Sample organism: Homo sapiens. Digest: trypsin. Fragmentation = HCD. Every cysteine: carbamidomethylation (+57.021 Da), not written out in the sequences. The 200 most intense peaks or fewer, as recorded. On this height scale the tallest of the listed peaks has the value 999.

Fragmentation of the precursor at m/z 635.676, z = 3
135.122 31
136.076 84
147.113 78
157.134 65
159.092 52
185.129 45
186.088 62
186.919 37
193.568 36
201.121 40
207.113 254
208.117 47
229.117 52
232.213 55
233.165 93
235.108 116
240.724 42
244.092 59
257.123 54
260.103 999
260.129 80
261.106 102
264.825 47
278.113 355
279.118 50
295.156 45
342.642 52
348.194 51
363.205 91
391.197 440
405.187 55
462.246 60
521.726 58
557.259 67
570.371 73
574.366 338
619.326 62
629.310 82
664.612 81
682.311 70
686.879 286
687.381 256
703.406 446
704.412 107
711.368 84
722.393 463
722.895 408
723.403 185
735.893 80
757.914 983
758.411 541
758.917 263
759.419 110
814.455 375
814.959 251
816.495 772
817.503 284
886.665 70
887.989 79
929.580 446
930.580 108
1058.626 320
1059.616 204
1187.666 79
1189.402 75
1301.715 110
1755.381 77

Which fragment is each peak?
147.113 = y_1; 157.134 = LA-CO internal; 185.129 = LA internal; 186.088 = AN internal; 201.121 = y_2-NH3; 244.092 = NE internal; 257.123 = AAN internal; 260.103 = b_2-H2O; 261.106 = b_2-H2O 13C; 278.113 = b_2; 279.118 = b_2 13C; 363.205 = a_3; 391.197 = b_3; 574.366 = y_5; 686.879 = y_12²⁺; 687.381 = y_12²⁺ 13C; 703.406 = y_6; 704.412 = y_6 13C; 722.393 = y_13²⁺; 722.895 = y_13²⁺ 13C; 723.403 = y_13²⁺ 13C2; 757.914 = y_14²⁺; 758.411 = y_14²⁺ 13C; 758.917 = y_14²⁺ 13C2; 759.419 = y_14²⁺ 13C3; 814.455 = y_15²⁺; 814.959 = y_15²⁺ 13C; 816.495 = y_7; 817.503 = y_7 13C; 887.989 = y_16²⁺; 929.580 = y_8; 930.580 = y_8 13C; 1058.626 = y_9; 1187.666 = y_10; 1301.715 = y_11

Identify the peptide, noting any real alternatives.
[Carbamyl]-SFLAAANEEILESIRAK
Estimated probability: 99%

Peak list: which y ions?
y1, y5, y6, y7, y8, y9, y10, y11, y12, y13, y14, y15 and y16.